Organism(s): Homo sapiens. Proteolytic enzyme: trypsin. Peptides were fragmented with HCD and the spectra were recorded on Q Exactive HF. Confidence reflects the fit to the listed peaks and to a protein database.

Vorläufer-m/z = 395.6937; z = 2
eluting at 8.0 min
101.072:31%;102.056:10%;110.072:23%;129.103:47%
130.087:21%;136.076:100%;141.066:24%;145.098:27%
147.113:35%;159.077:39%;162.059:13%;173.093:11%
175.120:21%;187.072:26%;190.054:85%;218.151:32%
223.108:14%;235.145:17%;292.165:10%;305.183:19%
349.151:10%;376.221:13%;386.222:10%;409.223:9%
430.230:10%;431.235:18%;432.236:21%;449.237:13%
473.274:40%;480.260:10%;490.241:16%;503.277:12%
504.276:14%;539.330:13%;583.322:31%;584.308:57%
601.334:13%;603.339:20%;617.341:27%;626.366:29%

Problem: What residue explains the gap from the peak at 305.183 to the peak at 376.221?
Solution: Observed difference: 71.038. Matching residue: alanine (A). Residue mass: 71.037.

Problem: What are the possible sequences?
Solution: [+42.0106]-M[+15.9949]QPASAK
Chance of being right: 99%

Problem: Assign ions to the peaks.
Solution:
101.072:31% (Q immonium);102.056:10% (?);110.072:23% (?);129.103:47% (y1-H2O+)
130.087:21% (y1-NH3+);136.076:100% (?);141.066:24% (?);145.098:27% (?)
147.113:35% (y1+);159.077:39% (?);162.059:13% (a1+);173.093:11% (?)
175.120:21% (?);187.072:26% (?);190.054:85% (b1+);218.151:32% (y2+)
223.108:14% (?);235.145:17% (?);292.165:10% (y6-H2O++);305.183:19% (y3+)
349.151:10% (?);376.221:13% (y4+);386.222:10% (?);409.223:9% (?)
430.230:10% (?);431.235:18% (?);432.236:21% (?);449.237:13% (?)
473.274:40% (y5+);480.260:10% (?);490.241:16% (?);503.277:12% (?)
504.276:14% (?);539.330:13% (?);583.322:31% (y6-H2O+);584.308:57% (y6-NH3+)
601.334:13% (y6+);603.339:20% (?);617.341:27% (?);626.366:29% (?)

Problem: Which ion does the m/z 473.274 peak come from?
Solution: m/z 473.274 is labelled y5+, which refers to the last 5 residues (PASAK), charge 1+.

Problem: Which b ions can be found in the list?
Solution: b1.

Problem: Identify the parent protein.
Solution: Prostaglandin E synthase 3 (PTGES3, Q15185), residues 1 to 7.